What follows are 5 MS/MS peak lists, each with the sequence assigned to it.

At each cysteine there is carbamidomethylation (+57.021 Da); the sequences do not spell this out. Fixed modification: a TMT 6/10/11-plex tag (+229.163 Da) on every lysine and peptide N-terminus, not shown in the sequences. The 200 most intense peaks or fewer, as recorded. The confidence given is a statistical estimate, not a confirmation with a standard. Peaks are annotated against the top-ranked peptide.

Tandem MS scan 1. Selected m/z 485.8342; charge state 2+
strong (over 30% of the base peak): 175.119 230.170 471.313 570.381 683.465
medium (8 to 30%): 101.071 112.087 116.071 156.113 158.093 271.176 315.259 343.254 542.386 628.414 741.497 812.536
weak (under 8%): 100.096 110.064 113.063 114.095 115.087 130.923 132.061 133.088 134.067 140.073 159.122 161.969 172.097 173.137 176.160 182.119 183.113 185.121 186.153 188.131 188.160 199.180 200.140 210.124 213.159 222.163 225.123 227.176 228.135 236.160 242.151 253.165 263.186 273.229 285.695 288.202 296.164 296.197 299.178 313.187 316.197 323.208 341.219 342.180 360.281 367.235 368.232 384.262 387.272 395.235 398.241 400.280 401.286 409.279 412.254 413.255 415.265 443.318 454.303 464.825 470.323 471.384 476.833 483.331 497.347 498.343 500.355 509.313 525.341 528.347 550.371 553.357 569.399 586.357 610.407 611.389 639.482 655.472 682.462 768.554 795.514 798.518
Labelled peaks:
- 175.119: y1 +R
- 288.202: y2 +L
- 401.286: y3 +I
- 500.355: y4 +V
- 628.414: y6 +GA
- 343.254: b1 +L
- 400.280: b2 +G
- 471.313: b3 +A
- 570.381: b4 +V
- 683.465: b5 +I
- 158.093: y1-NH3
- 271.176: y2-NH3
- 384.262: y3-NH3
- 483.331: y4-NH3
- 611.389: y6-NH3
- 315.259: a1
- 443.318: a3
- 542.386: a4
- 655.472: a5
- 476.833: p-H2O++
- 199.180: IL-CO internal
- 213.159: VI internal
- 227.176: IL internal
- 228.135: GAV internal
- 341.219: GAVI internal
- 112.087: imm. R-NH3
- 230.170: cleaved tag
Suggested sequence: LGAVILR [0.98]
Chemical formula: C42[13C]4H84N11[15N]O10

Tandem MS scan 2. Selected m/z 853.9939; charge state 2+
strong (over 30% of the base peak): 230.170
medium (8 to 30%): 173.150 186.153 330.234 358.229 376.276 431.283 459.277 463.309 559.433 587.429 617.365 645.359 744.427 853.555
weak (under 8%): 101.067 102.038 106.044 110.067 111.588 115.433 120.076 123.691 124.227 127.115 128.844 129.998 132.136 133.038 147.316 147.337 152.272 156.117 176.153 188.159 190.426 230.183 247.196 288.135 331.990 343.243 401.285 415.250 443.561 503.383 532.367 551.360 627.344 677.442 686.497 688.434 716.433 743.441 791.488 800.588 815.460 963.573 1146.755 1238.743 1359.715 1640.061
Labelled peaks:
- 376.276: y1 +K
- 463.309: y2 +S
- 677.442: y4 +TL
- 791.488: y5 +N
- 963.573: y7 +AT
- 358.229: b1 +Q
- 459.277: b2 +T
- 645.359: b3 +W
- 744.427: b4 +V
- 815.460: b5 +A
- 627.344: b3-H2O
- 330.234: a1
- 431.283: a2
- 617.365: a3
- 716.433: a4
- 230.170: cleaved tag
Suggested sequence: QTWVATNTLSK [0.99]
Chemical formula: C71[13C]8H129N17[15N]2O22

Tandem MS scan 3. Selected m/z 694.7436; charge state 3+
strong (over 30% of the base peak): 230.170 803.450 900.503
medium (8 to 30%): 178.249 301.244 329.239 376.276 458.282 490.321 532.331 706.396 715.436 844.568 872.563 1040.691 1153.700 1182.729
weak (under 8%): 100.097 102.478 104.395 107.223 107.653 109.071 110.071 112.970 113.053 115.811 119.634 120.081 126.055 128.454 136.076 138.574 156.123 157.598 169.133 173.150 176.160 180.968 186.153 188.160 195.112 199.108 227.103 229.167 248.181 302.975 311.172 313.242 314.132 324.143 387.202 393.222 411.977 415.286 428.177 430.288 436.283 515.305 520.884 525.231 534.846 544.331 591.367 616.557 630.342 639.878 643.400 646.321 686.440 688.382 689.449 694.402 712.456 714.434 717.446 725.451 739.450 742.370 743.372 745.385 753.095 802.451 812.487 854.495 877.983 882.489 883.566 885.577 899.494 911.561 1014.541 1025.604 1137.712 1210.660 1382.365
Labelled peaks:
- 376.276: y1 +K
- 490.321: y2 +N
- 706.396: y4 +ES
- 803.450: y5 +P
- 900.503: y6 +P
- 1014.541: y7 +N
- 1210.660: y9 +PV
- 329.239: b1 +V
- 458.282: b2 +E
- 515.305: b3 +G
- 872.563: b4 +K
- 534.846: b6++ +PV
- 1182.729: b7 +N
- 688.382: y4-H2O
- 393.222: y5-H2O++
- 882.489: y6-H2O
- 301.244: a1
- 430.288: a2
- 844.568: a4
- 311.172: PVN internal
- 428.177: PESN internal
- 525.231: PPESN internal
- 544.331: EGK internal
- 230.170: cleaved tag
Suggested sequence: VEGKPVNPPESNK [0.99]
Chemical formula: C84[13C]12H159N20[15N]3O27

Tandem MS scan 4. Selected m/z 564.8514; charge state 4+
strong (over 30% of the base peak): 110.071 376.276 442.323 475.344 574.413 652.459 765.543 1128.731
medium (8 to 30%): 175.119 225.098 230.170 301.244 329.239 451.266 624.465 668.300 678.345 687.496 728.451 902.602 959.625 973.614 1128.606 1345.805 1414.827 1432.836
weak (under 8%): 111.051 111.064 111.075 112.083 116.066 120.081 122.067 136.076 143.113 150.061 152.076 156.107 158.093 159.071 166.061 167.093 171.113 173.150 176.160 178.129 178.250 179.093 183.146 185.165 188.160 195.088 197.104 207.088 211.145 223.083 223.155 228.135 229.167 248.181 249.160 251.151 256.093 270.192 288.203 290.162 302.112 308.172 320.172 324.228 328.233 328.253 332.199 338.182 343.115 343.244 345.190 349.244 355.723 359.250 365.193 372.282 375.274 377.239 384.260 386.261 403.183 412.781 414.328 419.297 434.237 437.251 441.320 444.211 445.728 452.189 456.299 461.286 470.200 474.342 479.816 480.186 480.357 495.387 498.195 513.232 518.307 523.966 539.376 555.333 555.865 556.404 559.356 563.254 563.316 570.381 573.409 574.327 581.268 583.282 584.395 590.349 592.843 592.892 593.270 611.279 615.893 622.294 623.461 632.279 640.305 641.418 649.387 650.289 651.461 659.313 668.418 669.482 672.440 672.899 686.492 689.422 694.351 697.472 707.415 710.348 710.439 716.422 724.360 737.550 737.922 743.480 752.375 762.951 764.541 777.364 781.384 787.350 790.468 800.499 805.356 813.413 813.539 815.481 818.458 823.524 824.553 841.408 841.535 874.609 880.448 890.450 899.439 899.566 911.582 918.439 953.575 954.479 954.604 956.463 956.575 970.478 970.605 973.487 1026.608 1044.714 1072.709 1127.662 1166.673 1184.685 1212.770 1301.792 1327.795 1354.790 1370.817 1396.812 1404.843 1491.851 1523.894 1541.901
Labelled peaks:
- 376.276: y1 +K
- 475.344: y2 +V
- 574.413: y3 +V
- 687.496: y4 +L
- 824.553: y5 +H
- 412.781: y5++
- 911.582: y6 +S
- 456.299: y6++
- 1026.608: y7 +D
- 1127.662: y8 +T
- 1184.685: y9 +G
- 592.843: y9++
- 649.387: y10++ +L
- 1354.790: y11 +G
- 1491.851: y12 +H
- 329.239: b1 +V
- 442.323: b2 +L
- 539.376: b3 +P
- 652.459: b4 +I
- 765.543: b5 +L
- 902.602: b6 +H
- 959.625: b7 +G
- 1072.709: b8 +L
- 615.893: b10++ +GT
- 1345.805: b11 +D
- 1432.836: b12 +S
- 523.966: b13+++ +H
- 359.250: y1-NH3
- 556.404: y3-H2O
- 669.482: y4-H2O
- 555.333: y8-H2O++
- 1166.673: y9-H2O
- 1212.770: b10-H2O
- 1327.795: b11-H2O
- 1414.827: b12-H2O
- 301.244: a1
- 414.328: a2
- 624.465: a4
- 737.550: a5
- 874.609: a6
- 1044.714: a8
- 1404.843: a12
- 167.093: HG-CO internal
- 171.113: GL internal
- 195.088: HG internal
- 197.104: SH-CO internal
- 207.088: SH-H2O internal
- 211.145: LP internal
- 223.155: LH-CO internal
- 225.098: SH internal
- 228.135: GLG internal
- 251.151: LH internal
- 308.172: LHG internal
- 320.172: SHL-H2O internal
- 324.228: LPI internal
- 338.182: SHL internal
- 365.193: HGLG internal
- 437.251: SHLV internal
- 461.286: PILH internal
- 518.307: PILHG internal
- 110.071: imm. H
- 230.170: cleaved tag
- 111.075: imm. H iso1
Suggested sequence: VLPILHGLGTDSHLVVK [0.99]
Chemical formula: C99[13C]8H180N24[15N]2O26

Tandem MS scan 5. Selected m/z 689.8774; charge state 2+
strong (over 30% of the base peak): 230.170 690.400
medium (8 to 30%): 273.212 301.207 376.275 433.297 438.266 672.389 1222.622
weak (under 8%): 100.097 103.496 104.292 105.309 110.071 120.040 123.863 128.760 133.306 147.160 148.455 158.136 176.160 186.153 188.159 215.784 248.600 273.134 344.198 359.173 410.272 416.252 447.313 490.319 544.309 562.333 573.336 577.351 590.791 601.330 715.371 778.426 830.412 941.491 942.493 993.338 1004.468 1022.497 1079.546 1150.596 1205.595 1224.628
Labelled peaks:
- 376.275: y1 +K
- 490.319: y2 +N
- 577.351: y3 +S
- 778.426: y5 +NS
- 941.491: y6 +Y
- 301.207: b1 +A
- 438.266: b2 +H
- 601.330: b3 +Y
- 715.371: b4 +N
- 273.212: a1
- 410.272: a2
- 573.336: a3
- 110.071: imm. H
- 230.170: cleaved tag
Suggested sequence: AHYNSSNK [0.99]
Chemical formula: C54[13C]8H97N15[15N]2O18

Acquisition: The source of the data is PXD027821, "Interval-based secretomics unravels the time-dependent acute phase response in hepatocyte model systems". The sample originates from Homo sapiens. The enzyme used for digestion was trypsin. Instrument used: Q Exactive.